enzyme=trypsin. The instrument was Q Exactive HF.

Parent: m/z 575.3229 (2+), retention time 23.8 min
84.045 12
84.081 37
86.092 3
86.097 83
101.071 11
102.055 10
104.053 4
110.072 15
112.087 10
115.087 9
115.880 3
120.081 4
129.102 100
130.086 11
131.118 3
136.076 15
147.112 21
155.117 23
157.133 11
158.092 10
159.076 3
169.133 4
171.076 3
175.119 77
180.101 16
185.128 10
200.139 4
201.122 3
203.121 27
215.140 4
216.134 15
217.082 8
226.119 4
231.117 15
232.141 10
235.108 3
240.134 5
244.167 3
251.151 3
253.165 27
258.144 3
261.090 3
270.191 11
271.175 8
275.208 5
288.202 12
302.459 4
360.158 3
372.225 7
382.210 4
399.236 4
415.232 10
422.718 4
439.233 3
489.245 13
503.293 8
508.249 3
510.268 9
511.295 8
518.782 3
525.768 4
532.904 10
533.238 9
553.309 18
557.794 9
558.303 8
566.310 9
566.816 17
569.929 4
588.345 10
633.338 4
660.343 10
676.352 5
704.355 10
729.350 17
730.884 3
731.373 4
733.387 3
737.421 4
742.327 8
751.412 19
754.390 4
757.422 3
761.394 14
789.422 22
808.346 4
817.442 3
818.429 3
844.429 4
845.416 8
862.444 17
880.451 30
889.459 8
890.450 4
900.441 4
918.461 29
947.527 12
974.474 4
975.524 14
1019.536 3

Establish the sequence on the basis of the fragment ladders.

The precursor is at m/z 575.3229, its charge is 2+, and its neutral mass is 1148.631 Da.

The y ladder begins at 19.018 (water plus a proton) and is read from the C-terminus:
y1 175.119: +156.101 = R
y2 288.202: +113.083 = L/I
y 588.345: +300.143 = an unassigned stretch
y 751.412: +163.067 = Y
y 880.451: +129.039 = E
Last y ion to whole peptide (MH+): 269.19 = tentatively L/I + R, order unknown

b ladder, starting at 1.007 for a proton, read from the N-terminus:
b2 270.191: +269.184 = tentatively L/I + R, order unknown
b3 399.236: +129.045 = E
b5 633.338: +234.102 = tentatively A + Y, or F + S, or H + P, order unknown
b6 761.394: +128.056 = Q
b7 862.444: +101.050 = T
b8 975.524: +113.080 = L/I
(MH+ - H2O) less the final b ion: 156.10 = R

Between the cleavages of b 633.338 and y 588.345, by the precursor mass: 71.04 = A

Combined: (269.184 Da)EYAQTLR. These steps give only the mass of each gap. Each L may be isoleucine.

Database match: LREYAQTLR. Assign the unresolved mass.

LR accounts for the 269.184 gap (calc. 269.185).
Total: 1148.630 Da calculated, 1148.631 Da from the precursor.

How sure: 0.99
Explained peaks: imm(E-H2O) 84.045; imm(L/I) 86.097; imm(Q) 101.071; imm(E) 102.055; imm(R-NH3) 112.087; imm(Y) 136.076; y1-NH3 158.092; y1 175.119; b2-NH3 253.165; b2 270.191; y2-NH3 271.175; y2 288.202; y3-NH3 372.225; b3-NH3 382.210; b3 399.236; b7-H2O++ 422.718; y8-NH3++ 510.268; y8++ 518.782; precursor-H2O++ 566.310; precursor-NH3++ 566.816; y5 588.345; b5 633.338; y6 751.412; b6 761.394; b7-H2O 844.429; b7-NH3 845.416; b7 862.444; y7 880.451; a8 947.527; b8 975.524; y8-NH3 1019.536